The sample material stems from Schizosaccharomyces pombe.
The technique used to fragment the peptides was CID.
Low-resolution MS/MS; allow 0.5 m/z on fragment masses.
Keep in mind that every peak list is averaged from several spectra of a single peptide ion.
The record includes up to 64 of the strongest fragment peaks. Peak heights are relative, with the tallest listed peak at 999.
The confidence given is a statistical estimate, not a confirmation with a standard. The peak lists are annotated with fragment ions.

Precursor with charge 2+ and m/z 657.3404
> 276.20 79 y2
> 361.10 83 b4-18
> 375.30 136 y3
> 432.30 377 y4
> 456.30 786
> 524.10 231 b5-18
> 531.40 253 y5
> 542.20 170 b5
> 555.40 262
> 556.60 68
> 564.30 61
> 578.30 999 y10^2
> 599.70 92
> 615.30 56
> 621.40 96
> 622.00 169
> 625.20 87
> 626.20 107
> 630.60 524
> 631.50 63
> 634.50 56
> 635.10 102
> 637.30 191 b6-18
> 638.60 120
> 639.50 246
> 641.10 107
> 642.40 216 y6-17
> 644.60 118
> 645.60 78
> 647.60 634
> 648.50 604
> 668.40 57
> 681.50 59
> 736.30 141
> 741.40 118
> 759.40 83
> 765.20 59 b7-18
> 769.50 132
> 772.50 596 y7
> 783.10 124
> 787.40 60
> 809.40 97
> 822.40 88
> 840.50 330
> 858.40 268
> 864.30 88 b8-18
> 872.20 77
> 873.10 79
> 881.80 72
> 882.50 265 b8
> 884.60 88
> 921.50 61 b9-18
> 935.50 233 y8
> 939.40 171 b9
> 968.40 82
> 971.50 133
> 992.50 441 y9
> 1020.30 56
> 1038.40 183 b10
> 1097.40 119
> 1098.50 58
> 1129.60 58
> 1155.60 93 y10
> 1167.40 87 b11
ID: SAYGYLQVGVEK
Conf.: very strong
Could also be: none
Modifications: none; Theoretical neutral mass: 1312.6663 Da; Intensity explained: 42%; Protein: Aspartyl aminopeptidase 1 (ape4, O36014); Species: Schizosaccharomyces pombe